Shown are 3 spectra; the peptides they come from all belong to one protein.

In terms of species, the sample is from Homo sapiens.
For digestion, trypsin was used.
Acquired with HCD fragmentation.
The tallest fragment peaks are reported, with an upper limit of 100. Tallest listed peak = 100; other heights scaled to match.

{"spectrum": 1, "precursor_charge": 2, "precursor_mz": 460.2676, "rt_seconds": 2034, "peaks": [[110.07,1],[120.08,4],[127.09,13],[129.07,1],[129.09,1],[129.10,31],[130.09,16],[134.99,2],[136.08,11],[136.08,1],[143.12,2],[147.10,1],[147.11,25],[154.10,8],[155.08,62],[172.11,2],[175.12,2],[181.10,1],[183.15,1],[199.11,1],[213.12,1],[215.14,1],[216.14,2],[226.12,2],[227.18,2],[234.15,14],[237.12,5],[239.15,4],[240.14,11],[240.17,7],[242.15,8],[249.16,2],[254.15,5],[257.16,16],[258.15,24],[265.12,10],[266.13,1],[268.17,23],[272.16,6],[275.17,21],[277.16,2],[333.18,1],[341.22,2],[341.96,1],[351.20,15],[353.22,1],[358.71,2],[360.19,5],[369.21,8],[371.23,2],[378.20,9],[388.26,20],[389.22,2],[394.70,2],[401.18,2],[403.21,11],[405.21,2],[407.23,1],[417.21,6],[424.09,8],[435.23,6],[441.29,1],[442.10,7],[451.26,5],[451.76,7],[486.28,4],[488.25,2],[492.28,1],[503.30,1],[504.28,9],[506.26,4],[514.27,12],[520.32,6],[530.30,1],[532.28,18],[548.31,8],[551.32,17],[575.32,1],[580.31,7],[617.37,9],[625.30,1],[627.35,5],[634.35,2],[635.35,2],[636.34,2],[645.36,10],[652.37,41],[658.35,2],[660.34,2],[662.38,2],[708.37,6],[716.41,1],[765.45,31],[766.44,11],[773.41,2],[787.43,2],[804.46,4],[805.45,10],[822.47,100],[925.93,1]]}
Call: PGLTYLQK [almost certain]
Fragment assignments: 147.11 (y1), 275.17 (y2), 388.26 (y3), 551.32 (y4), 652.37 (y5), 765.45 (y6), 822.47 (y7), 155.08 (b2), 268.17 (b3), 369.21 (b4), 532.28 (b5), 645.36 (b6), 129.10 (y1-H2O), 130.09 (y1-NH3), 257.16 (y2-H2O), 258.15 (y2-NH3), 371.23 (y3-NH3), 804.46 (y7-H2O), 805.45 (y7-NH3), 351.20 (b4-H2O), 514.27 (b5-H2O), 627.35 (b6-H2O), 127.09 (a2), 240.17 (a3), 341.22 (a4), 504.28 (a5), 617.37 (a6), 451.26 (precursor-H2O++), 451.76 (precursor-NH3++), 215.14 (int. LT), 237.12 (int. TY-CO), 242.15 (int. LQ), 249.16 (int. YL-CO), 254.15 (int. GLT-H2O), 265.12 (int. TY), 272.16 (int. GLT), 277.16 (int. YL), 360.19 (int. LTY-H2O), 378.20 (int. LTY), 405.21 (int. YLQ), 435.23 (int. GLTY), 506.26 (int. TYLQ), 136.08 (imm. Y)

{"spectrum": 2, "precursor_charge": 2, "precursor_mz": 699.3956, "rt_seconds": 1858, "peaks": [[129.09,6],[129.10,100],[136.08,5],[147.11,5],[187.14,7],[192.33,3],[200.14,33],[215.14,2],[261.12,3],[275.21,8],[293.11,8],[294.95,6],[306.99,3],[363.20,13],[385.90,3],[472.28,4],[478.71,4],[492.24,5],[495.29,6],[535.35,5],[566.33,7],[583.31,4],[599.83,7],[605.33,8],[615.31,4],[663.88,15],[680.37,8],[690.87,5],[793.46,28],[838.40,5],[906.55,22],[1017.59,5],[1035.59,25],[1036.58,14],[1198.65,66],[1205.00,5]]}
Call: AKYELLNAGYKK [almost certain]
Fragment assignments: 147.11 (y1), 275.21 (y2), 495.29 (y4), 566.33 (y5), 680.37 (y6), 793.46 (y7), 906.55 (y8), 1035.59 (y9), 1198.65 (y10), 599.83 (y10++), 663.88 (y11++), 200.14 (b2), 363.20 (b3), 492.24 (b4), 605.33 (b5), 129.10 (y1-H2O), 1017.59 (y9-H2O), 293.11 (int. YE), 136.08 (imm. Y)

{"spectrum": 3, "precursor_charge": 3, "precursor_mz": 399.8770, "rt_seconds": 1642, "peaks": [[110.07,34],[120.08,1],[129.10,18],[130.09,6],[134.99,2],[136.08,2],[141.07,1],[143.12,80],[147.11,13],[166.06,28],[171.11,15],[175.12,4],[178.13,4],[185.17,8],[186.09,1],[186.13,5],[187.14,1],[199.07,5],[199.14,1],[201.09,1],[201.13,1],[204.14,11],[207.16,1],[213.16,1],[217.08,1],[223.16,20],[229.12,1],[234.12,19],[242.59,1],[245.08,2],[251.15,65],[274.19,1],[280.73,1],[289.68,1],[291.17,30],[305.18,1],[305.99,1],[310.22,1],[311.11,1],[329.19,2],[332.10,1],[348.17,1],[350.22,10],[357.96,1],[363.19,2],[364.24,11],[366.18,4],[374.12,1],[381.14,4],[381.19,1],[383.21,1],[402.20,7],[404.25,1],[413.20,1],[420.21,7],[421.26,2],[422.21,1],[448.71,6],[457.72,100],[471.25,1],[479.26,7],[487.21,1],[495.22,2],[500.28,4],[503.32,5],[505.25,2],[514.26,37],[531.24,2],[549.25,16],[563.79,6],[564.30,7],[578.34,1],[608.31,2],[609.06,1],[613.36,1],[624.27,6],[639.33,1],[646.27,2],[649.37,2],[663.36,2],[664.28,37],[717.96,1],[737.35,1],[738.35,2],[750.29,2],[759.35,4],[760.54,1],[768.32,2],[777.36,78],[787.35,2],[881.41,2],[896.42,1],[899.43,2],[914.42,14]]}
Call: AVIHIDEQ[+0.9840]SGK [almost certain]
Fragment assignments: 147.11 (y1), 204.14 (y2), 291.17 (y3), 420.21 (y4), 549.25 (y5), 664.28 (y6), 777.36 (y7), 914.42 (y8), 457.72 (y8++), 514.26 (y9++), 563.79 (y10++), 171.11 (b2), 421.26 (b4), 649.37 (b6), 129.10 (y1-H2O), 130.09 (y1-NH3), 186.13 (y2-H2O), 402.20 (y4-H2O), 531.24 (y5-H2O), 646.27 (y6-H2O), 759.35 (y7-H2O), 896.42 (y8-H2O), 448.71 (y8-H2O++), 505.25 (y9-H2O++), 143.12 (a2), 185.17 (int. VI-CO), 199.07 (int. Q[+0.9840]S-H2O), 201.13 (int. ID-CO), 213.16 (int. VI), 217.08 (int. Q[+0.9840]S), 223.16 (int. IH-CO), 229.12 (int. ID), 245.08 (int. DE), 251.15 (int. IH), 350.22 (int. VIH), 364.24 (int. IHI), 366.18 (int. HID), 374.12 (int. DEQ[+0.9840]), 479.26 (int. IHID), 487.21 (int. IDEQ[+0.9840]), 495.22 (int. HIDE), 110.07 (imm. H), 564.30 (y10++ iso1)

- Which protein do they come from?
  DNA-directed RNA polymerase III subunit RPC1 (POLR3A, O14802).

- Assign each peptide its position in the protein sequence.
  PGLTYLQK (132-139), AKYELLNAGYKK (712-723), AVIHIDEQSGK (1210-1220).

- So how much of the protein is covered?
  Sequence coverage: 31/1390 residues, 2%.